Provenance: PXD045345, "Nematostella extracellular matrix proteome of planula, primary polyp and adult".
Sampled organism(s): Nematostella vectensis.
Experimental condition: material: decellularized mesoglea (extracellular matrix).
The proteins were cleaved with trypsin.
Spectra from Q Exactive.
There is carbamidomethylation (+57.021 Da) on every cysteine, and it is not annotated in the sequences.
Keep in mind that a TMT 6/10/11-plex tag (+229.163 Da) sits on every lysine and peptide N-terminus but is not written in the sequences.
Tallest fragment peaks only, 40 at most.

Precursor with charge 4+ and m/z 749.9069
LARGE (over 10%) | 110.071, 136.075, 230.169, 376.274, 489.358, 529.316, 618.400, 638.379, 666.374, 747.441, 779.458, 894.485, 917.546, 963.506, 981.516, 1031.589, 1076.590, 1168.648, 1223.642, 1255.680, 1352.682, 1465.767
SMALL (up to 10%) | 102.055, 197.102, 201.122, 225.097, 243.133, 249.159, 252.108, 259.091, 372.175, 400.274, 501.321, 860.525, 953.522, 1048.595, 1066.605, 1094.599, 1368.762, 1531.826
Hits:
- GLEHLDSLEELYISHNGIEEIK (firm)
Modified residues: only the fixed ones
Elemental formula: C128[13C]8H216N30[15N]2O43
Calculated mass: 2995.5908 Da
Matched intensity: 99%
Backbone bonds with an ion: 20 of 21
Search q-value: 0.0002
Marked peaks:
376.27: y1
489.36: y2
618.40: y3
747.44: y4
860.53: y5
917.55: y6
1031.59: y7
1168.65: y8
1255.68: y9
1368.76: y10
1531.83: y11
400.27: b2
529.32: b3
666.37: b4
779.46: b5
894.49: b6
981.52: b7
1094.60: b8
1223.64: b9
1352.68: b10
1465.77: b11
963.51: b7-H2O
1076.59: b8-H2O
501.32: a3
638.38: a4
953.52: a7
1066.61: a8
197.10: int SH-CO
201.12: int SL
225.10: int SH
243.13: int LE
252.11: int HN
259.09: int EE
372.18: int LEE
102.06: imm(E)
110.07: imm(H)
136.08: imm(Y)
230.17: tag ion